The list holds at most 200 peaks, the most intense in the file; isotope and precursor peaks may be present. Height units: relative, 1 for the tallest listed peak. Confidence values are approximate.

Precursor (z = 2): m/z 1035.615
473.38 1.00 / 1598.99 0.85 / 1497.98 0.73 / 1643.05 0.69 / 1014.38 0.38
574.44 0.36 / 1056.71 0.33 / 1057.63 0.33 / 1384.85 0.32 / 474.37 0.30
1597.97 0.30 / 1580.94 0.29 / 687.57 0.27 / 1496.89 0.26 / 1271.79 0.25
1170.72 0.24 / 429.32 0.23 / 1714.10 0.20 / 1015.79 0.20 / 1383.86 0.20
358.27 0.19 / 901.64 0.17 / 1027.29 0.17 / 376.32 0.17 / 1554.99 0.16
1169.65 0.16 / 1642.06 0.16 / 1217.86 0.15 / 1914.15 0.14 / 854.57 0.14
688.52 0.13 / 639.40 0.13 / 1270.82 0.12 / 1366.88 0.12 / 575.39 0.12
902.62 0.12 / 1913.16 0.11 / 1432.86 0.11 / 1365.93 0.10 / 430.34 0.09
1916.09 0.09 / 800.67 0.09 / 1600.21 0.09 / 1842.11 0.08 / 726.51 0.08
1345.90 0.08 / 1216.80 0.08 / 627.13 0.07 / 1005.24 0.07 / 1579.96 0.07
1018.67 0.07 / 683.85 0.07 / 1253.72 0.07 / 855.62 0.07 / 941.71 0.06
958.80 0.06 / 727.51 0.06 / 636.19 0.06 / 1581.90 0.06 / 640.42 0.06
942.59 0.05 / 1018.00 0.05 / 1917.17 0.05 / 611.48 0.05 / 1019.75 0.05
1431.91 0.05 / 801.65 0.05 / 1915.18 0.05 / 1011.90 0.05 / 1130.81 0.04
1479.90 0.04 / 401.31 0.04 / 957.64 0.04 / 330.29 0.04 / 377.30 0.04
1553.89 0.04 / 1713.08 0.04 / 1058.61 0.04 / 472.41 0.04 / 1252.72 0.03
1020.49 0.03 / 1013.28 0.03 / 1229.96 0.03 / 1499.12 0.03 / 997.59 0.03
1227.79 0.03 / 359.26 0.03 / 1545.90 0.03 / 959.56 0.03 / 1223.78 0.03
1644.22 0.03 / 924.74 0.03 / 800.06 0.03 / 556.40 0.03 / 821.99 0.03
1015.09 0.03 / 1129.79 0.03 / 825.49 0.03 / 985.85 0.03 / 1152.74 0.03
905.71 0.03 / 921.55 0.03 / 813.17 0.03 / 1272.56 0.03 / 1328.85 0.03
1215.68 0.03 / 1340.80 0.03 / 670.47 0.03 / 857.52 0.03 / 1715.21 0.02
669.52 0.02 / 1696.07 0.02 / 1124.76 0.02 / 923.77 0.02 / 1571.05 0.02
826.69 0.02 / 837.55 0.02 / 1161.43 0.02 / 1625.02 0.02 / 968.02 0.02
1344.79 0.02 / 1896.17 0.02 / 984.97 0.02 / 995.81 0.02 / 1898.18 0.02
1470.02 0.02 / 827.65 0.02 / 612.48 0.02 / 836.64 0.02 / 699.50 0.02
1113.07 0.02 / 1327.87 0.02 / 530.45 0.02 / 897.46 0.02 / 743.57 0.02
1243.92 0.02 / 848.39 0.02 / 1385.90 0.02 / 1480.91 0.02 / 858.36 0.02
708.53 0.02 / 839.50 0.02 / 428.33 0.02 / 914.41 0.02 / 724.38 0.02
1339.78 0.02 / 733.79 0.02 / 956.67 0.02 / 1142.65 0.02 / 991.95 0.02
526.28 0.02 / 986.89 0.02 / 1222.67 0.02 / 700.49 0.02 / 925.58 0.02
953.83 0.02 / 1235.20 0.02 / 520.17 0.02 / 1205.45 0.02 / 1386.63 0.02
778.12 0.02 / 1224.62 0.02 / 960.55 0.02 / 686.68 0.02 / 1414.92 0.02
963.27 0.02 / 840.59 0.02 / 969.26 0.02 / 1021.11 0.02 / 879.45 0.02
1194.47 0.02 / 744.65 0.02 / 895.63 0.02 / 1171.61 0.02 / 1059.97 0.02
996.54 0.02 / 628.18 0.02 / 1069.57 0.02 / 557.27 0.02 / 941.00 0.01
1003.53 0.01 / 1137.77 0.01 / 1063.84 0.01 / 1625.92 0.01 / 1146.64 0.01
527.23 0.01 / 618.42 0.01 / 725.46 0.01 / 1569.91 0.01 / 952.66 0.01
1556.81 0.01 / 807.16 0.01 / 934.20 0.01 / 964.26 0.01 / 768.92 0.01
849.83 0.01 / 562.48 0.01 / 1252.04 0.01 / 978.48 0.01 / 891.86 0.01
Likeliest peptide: [TMT6plex]-QAPLSQSDITILTPK[TMT6plex] 0.99
PTMs: a TMT 6/10/11-plex tag on the N-terminus and a TMT 6/10/11-plex tag on K15 | Explained intensity: 44% | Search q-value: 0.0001 | Protein match: Homeobox protein cut-like 1 (CUX1, P39880) | Protein positions: 730-744 | Organism: Homo sapiens | Observed mass: 2069.215 Da | Order not shown by the fragments: P3-L4
Matched peaks:
330.29,a1
358.27,b1
376.32,y1
377.30,y1 iso1
401.31,a2
429.32,b2
430.34,b2 iso1
473.38,y2
474.37,y2 iso1
574.44,y3
575.39,y3 iso1
611.48,a4
639.40,b4
640.42,b4 iso1
669.52,y4-H2O
670.47,y4-NH3
687.57,y4
688.52,y4 iso1
726.51,b5
800.67,y5
801.65,y5 iso1
836.64,b6-H2O
837.55,b6-NH3
854.57,b6
855.62,b6 iso1
901.64,y6
902.62,y6 iso1
941.71,b7
1056.71,b8
1129.79,y8
1152.74,b9-NH3
1169.65,b9
1216.80,y9
1252.72,b10-H2O
1253.72,b10-NH3
1270.82,b10
1344.79,y10
1365.93,b11-H2O
1366.88,b11-NH3
1383.86,b11
1431.91,y11
1479.90,b12-NH3
1480.91,b12-NH3 iso1
1496.89,b12
1579.96,b13-H2O
1580.94,b13-NH3
1581.90,b13-NH3 iso1
1597.97,b13
1625.02,y13-NH3
1625.92,y13-NH3 iso1
1642.06,y13
1696.07,y14-NH3
1713.08,y14

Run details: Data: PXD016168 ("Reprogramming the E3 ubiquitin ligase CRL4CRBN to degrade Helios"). Taxon: Homo sapiens. Sample conditions: run type: fraction series; strain: Jurkat; material: cells; health: T-cell acute lymphoblastic leukemia cell line; time: 4 hours; tmt channels: vehicle (DMSO) x3, ALV1 1 µM, ALV2 1 µM; fraction: 11. Cleaved with trypsin. Data were collected with CID fragmentation on Orbitrap Fusion Lumos. Fragment tolerance: 0.5 m/z.